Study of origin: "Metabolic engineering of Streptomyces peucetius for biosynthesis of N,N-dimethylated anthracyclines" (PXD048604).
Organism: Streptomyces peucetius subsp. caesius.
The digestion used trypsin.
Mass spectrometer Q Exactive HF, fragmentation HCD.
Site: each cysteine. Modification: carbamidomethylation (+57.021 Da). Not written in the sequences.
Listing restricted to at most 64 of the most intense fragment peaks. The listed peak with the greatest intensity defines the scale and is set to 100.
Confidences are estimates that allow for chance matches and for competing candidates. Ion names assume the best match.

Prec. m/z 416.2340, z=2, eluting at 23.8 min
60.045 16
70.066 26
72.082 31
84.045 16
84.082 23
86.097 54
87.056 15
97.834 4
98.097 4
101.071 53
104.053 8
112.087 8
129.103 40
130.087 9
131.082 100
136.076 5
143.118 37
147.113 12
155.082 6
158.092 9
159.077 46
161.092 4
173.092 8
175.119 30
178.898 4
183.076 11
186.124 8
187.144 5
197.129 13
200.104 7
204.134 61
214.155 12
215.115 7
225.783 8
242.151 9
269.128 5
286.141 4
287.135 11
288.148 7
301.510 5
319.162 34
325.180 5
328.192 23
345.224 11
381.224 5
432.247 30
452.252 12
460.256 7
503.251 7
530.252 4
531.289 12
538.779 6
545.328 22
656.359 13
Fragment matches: y1 = 147.11, y2 = 204.13, y3 = 319.16, y4 = 432.25, y5 = 545.33, b2 = 159.08, b3 = 287.14, y1-H2O = 129.10, y1-NH3 = 130.09, y2-H2O = 186.12, y6-NH3 = 656.36, y6-H2O^2 = 328.19, b3-H2O = 269.13, a1 = 60.05, a2 = 131.08, internal AQ = 200.10, internal QI-CO = 214.16, internal QI = 242.15, internal LDG = 286.14, immonium Q-NH3 = 84.05, immonium K-NH3 = 84.08, immonium L/I = 86.10, immonium Q = 101.07
Top hit: SAQILDGK (prob. 99%)
Calculated mass: 830.4498 Da
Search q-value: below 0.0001
Measured neutral mass: 830.453 Da
Order not shown by the fragments: S1-A2